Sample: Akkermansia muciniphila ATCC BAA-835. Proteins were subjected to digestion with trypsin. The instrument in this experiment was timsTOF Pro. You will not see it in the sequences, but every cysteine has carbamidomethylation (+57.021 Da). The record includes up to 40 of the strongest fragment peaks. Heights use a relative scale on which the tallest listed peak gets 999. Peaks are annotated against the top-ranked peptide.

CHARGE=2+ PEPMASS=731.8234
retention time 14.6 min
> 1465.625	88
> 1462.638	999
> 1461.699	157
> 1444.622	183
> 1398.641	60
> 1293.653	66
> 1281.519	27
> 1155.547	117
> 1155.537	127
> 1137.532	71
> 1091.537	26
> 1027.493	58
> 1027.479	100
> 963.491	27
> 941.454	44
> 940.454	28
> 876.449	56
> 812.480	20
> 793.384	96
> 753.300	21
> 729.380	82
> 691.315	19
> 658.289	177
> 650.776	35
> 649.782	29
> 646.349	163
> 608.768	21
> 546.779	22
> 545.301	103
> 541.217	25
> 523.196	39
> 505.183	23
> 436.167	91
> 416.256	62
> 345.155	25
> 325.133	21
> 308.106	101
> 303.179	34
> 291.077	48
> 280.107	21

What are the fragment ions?
parent (1462.638); y10^2 (658.289); y5 (646.349); y9 (1155.547); y4 (545.301); b2 (308.106); y6 (793.384); b3 (436.167); y9-18 (1137.532); y3 (416.256); y8 (1027.493); b4 (523.196); y2 (303.179); y10-17^2 (649.782); y7 (940.454); y8-64 (963.491); b4-18 (505.183); a2 (280.107); b6-64 (753.300)

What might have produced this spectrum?
FCQSFM(ox)TELQR
Match probability: 0.99

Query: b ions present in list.
b2, b3 and b4.